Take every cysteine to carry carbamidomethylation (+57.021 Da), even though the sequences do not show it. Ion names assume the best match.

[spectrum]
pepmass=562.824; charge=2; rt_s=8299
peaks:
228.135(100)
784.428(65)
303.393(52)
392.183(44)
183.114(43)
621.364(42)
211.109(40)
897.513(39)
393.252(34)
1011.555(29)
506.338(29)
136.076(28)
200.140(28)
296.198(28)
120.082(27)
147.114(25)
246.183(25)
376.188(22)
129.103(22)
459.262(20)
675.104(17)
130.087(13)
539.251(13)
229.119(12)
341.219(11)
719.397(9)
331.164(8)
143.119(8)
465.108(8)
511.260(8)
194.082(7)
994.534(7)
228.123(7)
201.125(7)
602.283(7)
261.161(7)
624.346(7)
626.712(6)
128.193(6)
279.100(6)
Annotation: {"y1 +K": 147.114, "y2 +V": 246.183, "y3 +F": 393.252, "y4 +L": 506.338, "y5 +D": 621.364, "y6 +Y": 784.428, "y7 +L": 897.513, "y8 +N": 1011.555, "b2 +LN": 228.135, "b3 +L": 341.219, "y1-18": 129.103, "y1-17": 130.087, "y8-17": 994.534, "b2-17": 211.109, "b5-17": 602.283, "a2": 200.140, "internal-DL-28": 201.125, "internal-DL": 229.119, "internal-LF": 261.161, "internal-YD": 279.100, "internal-DLF": 376.188, "internal-LYD": 392.183, "internal-YDLF": 539.251, "imm F": 120.082, "imm Y": 136.076}
Interpretation: LNLYDLFVK - 99%
Mods: none
Formula: C55H85N11O14
Explained intensity: 74%
Bonds covered: 8 of 8
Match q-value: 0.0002
Measured neutral mass: 1123.633 Da

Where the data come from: Derived from Drosophila melanogaster. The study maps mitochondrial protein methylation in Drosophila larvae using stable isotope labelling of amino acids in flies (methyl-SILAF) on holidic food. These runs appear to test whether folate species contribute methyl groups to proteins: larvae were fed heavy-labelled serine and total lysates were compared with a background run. For digestion, trypsin was used. Precursors were fragmented using HCD.